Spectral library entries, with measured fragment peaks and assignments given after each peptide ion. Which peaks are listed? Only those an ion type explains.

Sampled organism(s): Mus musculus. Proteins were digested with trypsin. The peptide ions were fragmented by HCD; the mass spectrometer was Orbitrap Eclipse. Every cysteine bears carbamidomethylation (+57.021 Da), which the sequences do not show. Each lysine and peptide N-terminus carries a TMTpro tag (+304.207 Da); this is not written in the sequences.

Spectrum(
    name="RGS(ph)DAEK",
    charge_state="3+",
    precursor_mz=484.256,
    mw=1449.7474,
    productMz=[231.161,294.183,305.214,351.696,400.685,451.320,451.598,451.737,500.725,562.352,580.363,651.400,702.385,902.464],
    intensity=[9,32,51,74,15,72,100,11,11,13,25,34,17,9],
    ann=["b_1++","b_3-H3PO4++","intact tag","b_4-H3PO4++","b_4++","y_1","precursor-H3PO4+++","b_6-H3PO4++","b_6++","y_2-H2O","y_2","y_3","b_4-H3PO4","b_6-H3PO4"]
)
Assignment confidence: 99%